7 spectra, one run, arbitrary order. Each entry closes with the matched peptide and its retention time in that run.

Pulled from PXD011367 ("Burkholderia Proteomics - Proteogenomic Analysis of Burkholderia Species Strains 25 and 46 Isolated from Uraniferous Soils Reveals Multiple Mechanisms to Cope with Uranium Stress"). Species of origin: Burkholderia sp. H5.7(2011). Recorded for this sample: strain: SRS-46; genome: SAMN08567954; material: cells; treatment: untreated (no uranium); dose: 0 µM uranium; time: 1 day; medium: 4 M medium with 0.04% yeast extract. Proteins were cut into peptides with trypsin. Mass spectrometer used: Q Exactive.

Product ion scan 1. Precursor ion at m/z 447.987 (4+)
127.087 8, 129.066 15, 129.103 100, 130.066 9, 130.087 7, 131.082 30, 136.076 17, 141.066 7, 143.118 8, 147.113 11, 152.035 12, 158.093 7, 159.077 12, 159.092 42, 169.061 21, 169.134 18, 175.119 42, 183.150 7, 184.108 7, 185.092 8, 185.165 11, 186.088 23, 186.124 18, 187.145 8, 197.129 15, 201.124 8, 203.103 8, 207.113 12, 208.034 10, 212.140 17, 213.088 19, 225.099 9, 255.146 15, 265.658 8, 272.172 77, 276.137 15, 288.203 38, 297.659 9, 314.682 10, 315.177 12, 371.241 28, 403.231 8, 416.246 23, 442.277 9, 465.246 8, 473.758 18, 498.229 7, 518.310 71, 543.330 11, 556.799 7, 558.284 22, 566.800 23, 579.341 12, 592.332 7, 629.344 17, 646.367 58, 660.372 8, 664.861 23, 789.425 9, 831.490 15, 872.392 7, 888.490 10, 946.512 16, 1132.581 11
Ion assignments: 175.119: y_1; 272.172: y_2; 371.241: y_3; 186.124: y_3++; 518.310: y_4; 646.367: y_5; 831.490: y_7; 416.246: y_7++; 946.512: y_8; 473.758: y_8++; 566.800: y_9++; 664.861: y_11++; 186.088: b_2; 255.146: y_2-NH3; 629.344: y_5-NH3; 315.177: y_5-NH3++; 465.246: y_8-NH3++; 558.284: y_9-NH3++; 169.061: b_2-NH3; 158.093: a_2; 169.134: int PV-CO; 197.129: int PV; 276.137: int M(ox)K; 159.092: immonium W
Leading candidate: GQM(ox)KPVWDGKQFVPR
Posterior probability: 0.99
Other contenders: none
Eluted at 31.1 min

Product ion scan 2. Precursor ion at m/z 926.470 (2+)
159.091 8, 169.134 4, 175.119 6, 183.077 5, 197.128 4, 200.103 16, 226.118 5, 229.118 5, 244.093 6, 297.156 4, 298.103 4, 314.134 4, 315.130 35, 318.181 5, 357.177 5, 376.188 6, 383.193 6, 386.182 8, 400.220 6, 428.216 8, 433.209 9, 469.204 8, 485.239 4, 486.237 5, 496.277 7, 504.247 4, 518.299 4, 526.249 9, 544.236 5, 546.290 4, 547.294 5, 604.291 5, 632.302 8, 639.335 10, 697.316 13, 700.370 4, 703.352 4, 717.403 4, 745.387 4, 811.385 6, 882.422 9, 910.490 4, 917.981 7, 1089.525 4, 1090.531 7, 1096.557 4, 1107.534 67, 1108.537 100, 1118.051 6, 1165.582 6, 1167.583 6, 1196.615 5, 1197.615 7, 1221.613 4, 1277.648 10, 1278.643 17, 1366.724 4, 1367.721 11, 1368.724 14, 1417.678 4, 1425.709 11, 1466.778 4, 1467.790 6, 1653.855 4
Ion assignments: 526.249: y_4; 639.335: y_5; 811.385: y_7; 882.422: y_8; 200.103: b_2; 315.130: b_3; 428.216: b_4; 632.302: b_6; 745.387: b_7; 1090.531: y_10-NH3; 183.077: b_2-NH3; 298.103: b_3-NH3; 400.220: a_4; 244.093: int AGD; 318.181: int LFG; 357.177: int QDL; 376.188: int DLF; 433.209: int DLFG; 504.247: int QDLF
Leading candidate: AQDLFGIPKAGDIDYTK
Posterior probability: 0.85
Other contenders: something else (confidence 0.15)
Eluted at 46.6 min

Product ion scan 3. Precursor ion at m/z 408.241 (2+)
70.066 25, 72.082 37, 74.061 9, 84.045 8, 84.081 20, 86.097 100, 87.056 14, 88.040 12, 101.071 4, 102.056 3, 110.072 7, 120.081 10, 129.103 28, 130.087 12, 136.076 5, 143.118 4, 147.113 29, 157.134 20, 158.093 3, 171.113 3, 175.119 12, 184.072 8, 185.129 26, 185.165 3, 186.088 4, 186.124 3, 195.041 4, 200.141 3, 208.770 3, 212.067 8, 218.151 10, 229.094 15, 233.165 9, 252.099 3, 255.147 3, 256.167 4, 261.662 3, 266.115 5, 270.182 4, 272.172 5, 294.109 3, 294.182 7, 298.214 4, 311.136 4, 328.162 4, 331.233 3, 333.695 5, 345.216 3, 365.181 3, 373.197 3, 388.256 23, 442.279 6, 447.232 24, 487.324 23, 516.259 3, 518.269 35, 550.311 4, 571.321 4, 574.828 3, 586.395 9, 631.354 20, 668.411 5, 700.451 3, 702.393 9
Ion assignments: 175.119: y_1; 447.232: y_5; 518.269: y_6; 631.354: y_7; 702.393: y_8; 185.129: b_2; 298.214: b_3; 158.093: y_1-NH3; 157.134: a_2; 256.167: int AIA; 86.097: immonium L/I
Leading candidate: IAIAGASGR
Posterior probability: 0.90
Other contenders: none
Likely also present: NNVVGLAK (2+, m/z 407.74): 147.113: y_1; 218.151: y_2; 229.094: b_2; 328.162: b_3; 331.233: y_3; 388.256: y_4; 487.324: y_5; 586.395: y_6
Eluted at 23.4 min

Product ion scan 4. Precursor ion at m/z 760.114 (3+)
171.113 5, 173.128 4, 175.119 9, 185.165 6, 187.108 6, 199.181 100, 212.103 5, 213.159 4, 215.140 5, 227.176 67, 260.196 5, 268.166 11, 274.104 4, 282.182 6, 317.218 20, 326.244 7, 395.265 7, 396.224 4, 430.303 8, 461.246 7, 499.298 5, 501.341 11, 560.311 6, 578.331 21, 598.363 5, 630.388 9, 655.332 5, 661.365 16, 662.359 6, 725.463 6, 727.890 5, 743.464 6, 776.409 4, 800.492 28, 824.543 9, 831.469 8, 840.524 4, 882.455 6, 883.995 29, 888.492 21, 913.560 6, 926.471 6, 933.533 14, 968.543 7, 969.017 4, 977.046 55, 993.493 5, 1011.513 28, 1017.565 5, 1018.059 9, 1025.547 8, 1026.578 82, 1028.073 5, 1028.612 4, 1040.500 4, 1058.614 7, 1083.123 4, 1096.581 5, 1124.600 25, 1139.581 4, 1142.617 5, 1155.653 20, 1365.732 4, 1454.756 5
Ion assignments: 260.196: y_2; 317.218: y_3; 430.303: y_4; 501.341: y_5; 630.388: y_6; 743.464: y_7; 800.492: y_8; 913.560: y_9; 1454.756: y_14; 727.890: y_14++; 883.995: y_17++; 933.533: y_18++; 977.046: y_19++; 1026.578: y_20++; 1083.123: y_21++; 227.176: b_2; 326.244: b_3; 725.463: b_7; 824.543: b_8; 1365.732: b_13; 968.543: y_19-NH3++; 1017.565: y_20-H2O++; 1018.059: y_20-NH3++; 395.265: b_4-H2O; 199.181: a_2; 171.113: int LG; 185.165: int IV-CO; 187.108: int VS; 212.103: int PN; 213.159: int IV
Leading candidate: LIVSVGRVPNTDNLGLEAIGLK
Posterior probability: 0.99
Other contenders: none
Eluted at 48.4 min

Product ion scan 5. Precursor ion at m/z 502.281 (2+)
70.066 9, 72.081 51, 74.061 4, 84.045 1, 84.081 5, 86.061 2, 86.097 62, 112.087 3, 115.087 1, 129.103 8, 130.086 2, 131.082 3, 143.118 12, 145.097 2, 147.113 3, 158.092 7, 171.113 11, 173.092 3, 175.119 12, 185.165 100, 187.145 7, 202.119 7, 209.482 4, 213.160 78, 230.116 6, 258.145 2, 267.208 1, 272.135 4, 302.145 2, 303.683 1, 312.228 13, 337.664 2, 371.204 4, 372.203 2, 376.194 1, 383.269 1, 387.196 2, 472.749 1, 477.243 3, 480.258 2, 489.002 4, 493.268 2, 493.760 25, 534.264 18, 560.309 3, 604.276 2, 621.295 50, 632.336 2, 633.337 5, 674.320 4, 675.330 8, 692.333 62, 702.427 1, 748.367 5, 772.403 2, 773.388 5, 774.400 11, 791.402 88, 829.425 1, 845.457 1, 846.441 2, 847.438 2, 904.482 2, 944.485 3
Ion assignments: 175.119: y_1; 376.194: y_3; 477.243: y_4; 534.264: y_5; 621.295: y_6; 692.333: y_7; 791.402: y_8; 904.482: y_9; 213.160: b_2; 312.228: b_3; 383.269: b_4; 158.092: y_1-NH3; 272.135: y_2-NH3; 302.145: y_6-H2O++; 674.320: y_7-H2O; 337.664: y_7-H2O++; 773.388: y_8-H2O; 387.196: y_8-H2O++; 185.165: a_2; 143.118: int VA-CO; 171.113: int VA; 258.145: int VAS; 72.081: immonium V; 74.061: immonium T; 86.097: immonium L/I; 112.087: immonium R-NH3
Leading candidate: VIVASGTSNR
Posterior probability: 0.99
Other contenders: none
Eluted at 20.3 min

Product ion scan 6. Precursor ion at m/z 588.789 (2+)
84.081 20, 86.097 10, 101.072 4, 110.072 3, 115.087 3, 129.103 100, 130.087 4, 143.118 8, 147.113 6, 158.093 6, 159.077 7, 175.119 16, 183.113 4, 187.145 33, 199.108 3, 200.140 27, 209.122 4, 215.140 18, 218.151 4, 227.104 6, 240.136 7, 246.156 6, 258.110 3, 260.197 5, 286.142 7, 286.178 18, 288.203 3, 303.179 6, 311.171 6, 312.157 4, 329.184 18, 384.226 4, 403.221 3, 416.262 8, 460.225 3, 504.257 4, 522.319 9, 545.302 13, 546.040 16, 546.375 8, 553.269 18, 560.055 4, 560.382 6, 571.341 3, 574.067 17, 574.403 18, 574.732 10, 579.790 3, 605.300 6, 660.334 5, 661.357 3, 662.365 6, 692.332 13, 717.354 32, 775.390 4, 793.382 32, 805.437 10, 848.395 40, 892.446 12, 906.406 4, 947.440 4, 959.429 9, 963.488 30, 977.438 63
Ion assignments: 246.156: y_2; 303.179: y_3; 416.262: y_4; 545.302: y_5; 660.334: y_6; 717.354: y_7; 848.395: y_8; 977.438: y_9; 553.269: y_10++; 200.140: b_2; 329.184: b_3; 460.225: b_4; 959.429: y_9-H2O; 183.113: b_2-NH3; 311.171: b_3-H2O; 312.157: b_3-NH3; 579.790: p-H2O++; 84.081: immonium K-NH3; 86.097: immonium L/I
Leading candidate: AKEMGDELGRA
Posterior probability: 0.99
Other contenders: none
Eluted at 22.6 min

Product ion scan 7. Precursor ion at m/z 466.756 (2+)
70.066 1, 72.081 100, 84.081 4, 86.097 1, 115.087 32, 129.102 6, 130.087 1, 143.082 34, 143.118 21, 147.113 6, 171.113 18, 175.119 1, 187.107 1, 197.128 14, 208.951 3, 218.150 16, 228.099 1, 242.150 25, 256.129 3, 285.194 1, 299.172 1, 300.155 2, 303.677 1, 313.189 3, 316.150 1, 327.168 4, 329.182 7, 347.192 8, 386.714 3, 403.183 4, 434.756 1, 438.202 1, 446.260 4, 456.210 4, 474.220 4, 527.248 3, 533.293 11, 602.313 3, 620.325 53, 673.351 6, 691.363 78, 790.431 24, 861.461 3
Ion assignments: 147.113: y_1; 218.150: y_2; 347.192: y_3; 446.260: y_4; 533.293: y_5; 620.325: y_6; 691.363: y_7; 790.431: y_8; 861.461: y_9; 143.082: b_2; 242.150: b_3; 313.189: b_4; 129.102: y_1-H2O; 130.087: y_1-NH3; 329.182: y_3-H2O; 602.313: y_6-H2O; 673.351: y_7-H2O; 386.714: y_8-H2O++; 115.087: a_2; 285.194: a_4; 143.118: int AV-CO; 171.113: int AV; 187.107: int SV; 300.155: int VEA; 316.150: int SVE; 403.183: int SSVE; 72.081: immonium V; 84.081: immonium K-NH3
Leading candidate: AAVASSVEAK
Posterior probability: 0.99
Other contenders: none
Eluted at 20.4 min